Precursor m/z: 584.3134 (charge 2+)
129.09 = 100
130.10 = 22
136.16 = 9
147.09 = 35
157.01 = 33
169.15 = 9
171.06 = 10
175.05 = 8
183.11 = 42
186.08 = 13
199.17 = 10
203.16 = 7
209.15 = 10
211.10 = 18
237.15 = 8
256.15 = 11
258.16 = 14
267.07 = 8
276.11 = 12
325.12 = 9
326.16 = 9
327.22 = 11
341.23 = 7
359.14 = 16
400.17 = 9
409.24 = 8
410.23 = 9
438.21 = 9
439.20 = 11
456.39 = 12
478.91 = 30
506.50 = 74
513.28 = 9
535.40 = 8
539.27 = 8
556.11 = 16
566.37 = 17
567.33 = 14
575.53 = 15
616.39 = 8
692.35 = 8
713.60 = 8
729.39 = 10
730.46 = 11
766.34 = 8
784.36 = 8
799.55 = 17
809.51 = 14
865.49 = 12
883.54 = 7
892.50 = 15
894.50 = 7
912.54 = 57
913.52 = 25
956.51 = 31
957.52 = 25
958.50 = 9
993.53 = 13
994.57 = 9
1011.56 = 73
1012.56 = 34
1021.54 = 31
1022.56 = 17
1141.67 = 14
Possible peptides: {"GVVCTRIYEK": "firm"}
Modified residues: none | Calculated mass: 1166.6118 Da | Matched intensity: 58% | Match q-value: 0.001 | Protein match: Myelin P2 protein (Pmp2, P24526) | Location: 122-131
Labelled peaks:
m/z 129.09: a2+
m/z 136.16: Y immonium
m/z 147.09: y1+
m/z 157.01: b2+
m/z 256.15: b3+
m/z 258.16: y2-H2O+
m/z 276.11: y2+
m/z 341.23: b4-H2O+
m/z 359.14: b4+
m/z 439.20: y3+
m/z 506.50: y8++
m/z 535.40: y4-NH3+
m/z 556.11: y9++
m/z 575.53: precursor-H2O++
m/z 616.39: b6+
m/z 729.39: b7+
m/z 809.51: y6+
m/z 892.50: b8+
m/z 894.50: y7-H2O+
m/z 912.54: y7+
m/z 913.52: y7+ 13C
m/z 993.53: y8-H2O+ or a9+
m/z 1011.56: y8+
m/z 1012.56: y8+ 13C
m/z 1021.54: b9+
m/z 1022.56: b9+ 13C

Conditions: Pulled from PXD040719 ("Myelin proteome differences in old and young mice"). The sample derives from Mus musculus. Conditions of this sample: strain: C57BL/6J; material: sciatic nerve myelin fraction (pooled nerves); extract: myelin isolated by sucrose gradient ultracentrifugation. Digestion was done with trypsin. The measurements used Orbitrap Fusion Lumos as the mass spectrometer and HCD for fragmentation. Expect fragment mass errors of up to 0.5 m/z.